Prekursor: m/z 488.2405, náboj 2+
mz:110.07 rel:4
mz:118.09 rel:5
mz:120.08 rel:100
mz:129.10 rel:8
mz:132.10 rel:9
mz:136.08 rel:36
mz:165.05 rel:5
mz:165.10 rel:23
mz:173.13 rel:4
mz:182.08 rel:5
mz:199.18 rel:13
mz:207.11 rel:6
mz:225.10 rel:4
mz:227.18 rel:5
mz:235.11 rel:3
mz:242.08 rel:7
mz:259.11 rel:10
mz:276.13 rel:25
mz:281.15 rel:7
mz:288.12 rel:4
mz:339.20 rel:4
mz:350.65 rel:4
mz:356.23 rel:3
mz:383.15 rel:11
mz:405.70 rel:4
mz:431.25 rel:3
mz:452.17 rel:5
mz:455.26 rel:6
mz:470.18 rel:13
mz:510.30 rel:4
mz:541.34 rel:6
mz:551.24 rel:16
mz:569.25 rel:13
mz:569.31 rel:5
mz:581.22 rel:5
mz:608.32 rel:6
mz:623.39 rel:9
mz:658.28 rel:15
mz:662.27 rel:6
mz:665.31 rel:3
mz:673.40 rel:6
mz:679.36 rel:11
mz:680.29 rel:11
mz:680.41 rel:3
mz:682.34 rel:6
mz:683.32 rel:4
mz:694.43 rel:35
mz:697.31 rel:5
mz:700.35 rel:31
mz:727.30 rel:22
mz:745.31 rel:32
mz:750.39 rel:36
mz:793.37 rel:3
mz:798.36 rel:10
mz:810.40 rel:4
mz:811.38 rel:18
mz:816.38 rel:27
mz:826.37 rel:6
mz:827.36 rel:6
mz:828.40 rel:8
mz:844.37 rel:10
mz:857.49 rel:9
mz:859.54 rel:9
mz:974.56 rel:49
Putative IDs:
- FQMNHSVL | very high, 99%
Formula: C43H66N12O12S | Calculated mass: 974.4644 Da | Precursor error: +2.1 ppm | Share of listed intensity explained: 47% | Cleavages seen: 7 of 7 | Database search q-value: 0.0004 | Protein's organism: Homo sapiens | Neutral mass: 974.466 Da | Residues the ladder does not order: none
Peak identities: 132.10 y1, 455.26 y4, 569.31 y5, 700.35 y6, 828.40 y7, 276.13 b2, 658.28 b5, 745.31 b6, 844.37 b7, 682.34 y6-18, 683.32 y6-17, 810.40 y7-18, 811.38 y7-17, 405.70 y7-18^2, 259.11 b2-17, 727.30 b6-18, 826.37 b7-18, 816.38 a7, 225.10 int HS, 383.15 int MNH, 470.18 int MNHS, 110.07 immonium H, 120.08 immonium F
Likely co-fragmented peptide: KLNPGIAYV, charge 2, m/z 487.79; its peaks: 118.09 y1, 281.15 y2, 356.23 b3, 510.30 b5, 623.39 b6, 694.43 b7, 857.49 b8

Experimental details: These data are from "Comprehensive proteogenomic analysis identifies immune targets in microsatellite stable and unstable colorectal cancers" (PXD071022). Species sampled: Homo sapiens. The peptides were not produced by a protease digestion step. The experiment used Orbitrap Ascend as its mass spectrometer.